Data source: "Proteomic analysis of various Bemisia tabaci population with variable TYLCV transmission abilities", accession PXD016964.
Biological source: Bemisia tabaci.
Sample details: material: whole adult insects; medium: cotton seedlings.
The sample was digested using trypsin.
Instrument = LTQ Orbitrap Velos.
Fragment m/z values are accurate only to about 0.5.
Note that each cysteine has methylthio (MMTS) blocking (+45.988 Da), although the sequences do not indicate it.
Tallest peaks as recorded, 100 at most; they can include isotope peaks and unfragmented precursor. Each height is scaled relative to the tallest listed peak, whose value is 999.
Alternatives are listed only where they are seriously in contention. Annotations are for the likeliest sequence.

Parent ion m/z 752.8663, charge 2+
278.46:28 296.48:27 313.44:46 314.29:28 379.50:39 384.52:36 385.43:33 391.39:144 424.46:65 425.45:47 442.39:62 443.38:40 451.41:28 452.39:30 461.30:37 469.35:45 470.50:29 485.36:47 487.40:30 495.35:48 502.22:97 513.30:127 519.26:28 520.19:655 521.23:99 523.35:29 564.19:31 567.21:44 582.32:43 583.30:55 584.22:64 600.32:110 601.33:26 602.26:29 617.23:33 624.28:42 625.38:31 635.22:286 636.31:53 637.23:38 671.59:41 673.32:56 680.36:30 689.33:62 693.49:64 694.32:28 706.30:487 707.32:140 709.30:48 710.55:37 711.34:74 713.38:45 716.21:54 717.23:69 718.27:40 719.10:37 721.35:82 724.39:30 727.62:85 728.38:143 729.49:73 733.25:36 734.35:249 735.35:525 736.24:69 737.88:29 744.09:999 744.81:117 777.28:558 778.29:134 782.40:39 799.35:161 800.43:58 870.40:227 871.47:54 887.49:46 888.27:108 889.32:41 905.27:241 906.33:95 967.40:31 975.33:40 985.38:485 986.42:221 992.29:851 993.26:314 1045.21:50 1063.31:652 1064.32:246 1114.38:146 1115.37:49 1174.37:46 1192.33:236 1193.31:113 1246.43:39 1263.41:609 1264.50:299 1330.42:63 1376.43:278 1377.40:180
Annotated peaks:
y4	520.19
y5	635.22
y6	706.30
y7	777.28
y8	905.27
y9	992.29
y10	1063.31
y11	1192.33
y12	1263.41
y13	1376.43
b5	513.30
b6	600.32
b7	728.38
b8	799.35
b9	870.40
b10	985.38
b11	1114.38
b13	1330.42
y4-H2O	502.22
y5-H2O	617.23
y8-NH3	888.27
y9-NH3	975.33
y11-H2O	1174.37
y12-NH3	1246.43
b6-H2O	582.32
b6-NH3	583.30
b7-NH3	711.34
b8-NH3	782.40
b10-H2O	967.40
parent-H2O 2+	744.09
y4 M+1	521.23
b6 M+1	601.33
y5 M+1	636.31
y6 M+1	707.32
b7 M+1	729.49
y7 M+1	778.29
b8 M+1	800.43
b9 M+1	871.47
y8-NH3 M+1	889.32
y8 M+1	906.33
b10 M+1	986.42
y9 M+1	993.26
y10 M+1	1064.32
b11 M+1	1115.37
y11 M+1	1193.31
y12 M+1	1264.50
y13 M+1	1377.40
Plausible peptides:
1. KLAEASQAADESER (99%)
Formula: C60H101N19O26
Calculated mass: 1503.7165 Da
Cleavages seen: 12 of 13
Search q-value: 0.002
Precursor neutral mass: 1503.718 Da
Cleavage: one end was not made by the enzyme